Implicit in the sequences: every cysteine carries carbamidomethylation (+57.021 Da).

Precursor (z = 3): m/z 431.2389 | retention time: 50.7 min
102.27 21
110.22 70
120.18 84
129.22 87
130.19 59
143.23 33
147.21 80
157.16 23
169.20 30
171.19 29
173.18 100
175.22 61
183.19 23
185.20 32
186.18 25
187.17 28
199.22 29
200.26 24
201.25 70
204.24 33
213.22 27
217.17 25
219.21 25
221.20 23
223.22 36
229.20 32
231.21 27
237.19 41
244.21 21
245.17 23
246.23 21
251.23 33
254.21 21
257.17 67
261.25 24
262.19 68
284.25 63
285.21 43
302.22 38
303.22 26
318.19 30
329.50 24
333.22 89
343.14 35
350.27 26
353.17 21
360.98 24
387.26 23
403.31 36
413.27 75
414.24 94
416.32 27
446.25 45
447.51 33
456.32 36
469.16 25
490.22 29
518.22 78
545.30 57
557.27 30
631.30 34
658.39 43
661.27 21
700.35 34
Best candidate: QSEAAFLEIKR (probable)
Mods: none; Monoisotopic mass: 1290.6932 Da; Precursor mass error: +1.3 ppm; Intensity explained: 15%; Observed mass: 1290.695 Da
Marked peaks: 120.18 is imm. F; 157.16 is y1-H2O; 175.22 is y1; 244.21 is b5++; 403.31 is y6++; 416.32 is y3; 469.16 is b5-H2O; 545.30 is y4; 658.39 is y5

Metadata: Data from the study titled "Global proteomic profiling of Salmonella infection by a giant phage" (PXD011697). Species of origin: Salmonella phage SPN3US. The enzyme used for digestion was trypsin. MS used: Orbitrap Fusion Lumos. The fragment scans are low resolution (about ±0.5 m/z).